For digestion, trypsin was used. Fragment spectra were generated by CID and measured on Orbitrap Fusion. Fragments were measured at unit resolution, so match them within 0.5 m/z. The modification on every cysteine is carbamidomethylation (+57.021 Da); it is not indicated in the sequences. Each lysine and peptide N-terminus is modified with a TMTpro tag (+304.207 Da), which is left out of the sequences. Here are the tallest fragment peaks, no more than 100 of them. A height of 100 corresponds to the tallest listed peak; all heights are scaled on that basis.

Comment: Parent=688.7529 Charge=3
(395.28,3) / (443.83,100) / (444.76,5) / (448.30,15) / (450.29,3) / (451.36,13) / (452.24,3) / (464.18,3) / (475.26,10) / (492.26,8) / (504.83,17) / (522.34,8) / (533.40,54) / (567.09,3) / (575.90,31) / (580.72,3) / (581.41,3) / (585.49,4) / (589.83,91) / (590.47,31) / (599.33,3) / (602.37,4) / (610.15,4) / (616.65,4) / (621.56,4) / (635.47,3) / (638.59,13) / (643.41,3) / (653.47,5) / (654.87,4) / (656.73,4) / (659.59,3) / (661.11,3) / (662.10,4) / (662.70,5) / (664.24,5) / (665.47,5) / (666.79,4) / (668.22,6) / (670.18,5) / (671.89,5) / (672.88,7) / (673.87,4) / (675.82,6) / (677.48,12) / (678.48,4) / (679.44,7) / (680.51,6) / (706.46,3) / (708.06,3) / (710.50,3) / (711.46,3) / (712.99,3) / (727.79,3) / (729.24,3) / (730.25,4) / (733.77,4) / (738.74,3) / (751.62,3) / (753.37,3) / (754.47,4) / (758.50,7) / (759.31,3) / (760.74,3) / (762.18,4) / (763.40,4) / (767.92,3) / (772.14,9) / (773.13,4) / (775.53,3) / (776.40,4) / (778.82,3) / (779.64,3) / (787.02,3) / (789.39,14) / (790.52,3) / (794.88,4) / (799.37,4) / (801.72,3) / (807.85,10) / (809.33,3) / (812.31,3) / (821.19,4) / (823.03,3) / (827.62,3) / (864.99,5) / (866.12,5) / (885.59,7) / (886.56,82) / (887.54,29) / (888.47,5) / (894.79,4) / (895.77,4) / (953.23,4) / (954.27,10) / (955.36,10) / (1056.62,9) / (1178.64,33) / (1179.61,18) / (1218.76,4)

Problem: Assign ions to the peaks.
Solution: y1 +K 451.36, y2 +A 522.34, y3 +L 635.47, y5 +PG 789.39, y6 +P 886.56, y6++ 443.83, y8 +GL 1056.62, b2 +GL 475.26, b6++ 448.30, b7++ +L 504.83, b8++ +G 533.40, b9 +L 1178.64, b9++ 589.83, b10++ +P 638.59, b13++ +PGL 772.14, b14++ +A 807.85, y1 iso1 452.24, y5 iso1 790.52, y6 iso1 887.54, b9 iso1 1179.61

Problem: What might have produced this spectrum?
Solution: GLPDAHLGLPPGLAK
Estimated confidence: 0.98
Not ruled out: n/a

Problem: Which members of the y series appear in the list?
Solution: y1, y2, y3, y5, y6 and y8.

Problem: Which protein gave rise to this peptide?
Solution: Protein Wiz (WIZ, O95785), residues 919 to 933.

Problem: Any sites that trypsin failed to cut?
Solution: It has none.

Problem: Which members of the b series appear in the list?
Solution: b2, b6, b7, b8, b9, b10, b13 and b14.